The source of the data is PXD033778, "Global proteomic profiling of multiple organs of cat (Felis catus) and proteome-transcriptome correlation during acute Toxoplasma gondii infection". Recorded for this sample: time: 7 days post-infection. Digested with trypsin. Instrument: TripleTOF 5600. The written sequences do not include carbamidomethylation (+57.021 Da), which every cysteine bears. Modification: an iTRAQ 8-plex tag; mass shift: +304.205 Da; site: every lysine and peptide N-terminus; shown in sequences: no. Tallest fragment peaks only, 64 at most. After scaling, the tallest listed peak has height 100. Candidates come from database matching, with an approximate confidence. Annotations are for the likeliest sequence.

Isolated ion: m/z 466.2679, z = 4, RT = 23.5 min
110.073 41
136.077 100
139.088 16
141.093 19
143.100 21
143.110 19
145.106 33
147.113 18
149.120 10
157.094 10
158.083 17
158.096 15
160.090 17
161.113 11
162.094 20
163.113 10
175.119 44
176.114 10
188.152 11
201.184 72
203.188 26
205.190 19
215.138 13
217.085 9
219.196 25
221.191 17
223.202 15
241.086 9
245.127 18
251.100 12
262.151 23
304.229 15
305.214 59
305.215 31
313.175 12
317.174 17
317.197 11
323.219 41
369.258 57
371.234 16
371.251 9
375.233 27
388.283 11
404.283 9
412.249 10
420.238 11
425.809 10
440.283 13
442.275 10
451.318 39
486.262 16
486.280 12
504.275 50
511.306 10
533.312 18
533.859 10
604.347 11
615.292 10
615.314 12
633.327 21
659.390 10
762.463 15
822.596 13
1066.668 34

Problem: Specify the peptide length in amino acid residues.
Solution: Peptide length = 10 residues.

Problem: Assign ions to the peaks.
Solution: y1+ = 175.12, y2+ = 262.15, y3+ = 375.23, y4+ = 504.28, y5+ = 633.33, b1++ = 369.26, b2++ = 425.81, b4+ = 1066.67, y2-NH3+ = 245.13, y4-H2O+ = 486.26, y5-H2O+ = 615.31, a2+ = 822.60, Imm-Y = 136.08, whole tag = 305.21

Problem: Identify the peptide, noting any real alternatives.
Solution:
  KITDYEELSR, probability 99%

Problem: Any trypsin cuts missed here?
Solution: The count is 1, after K1.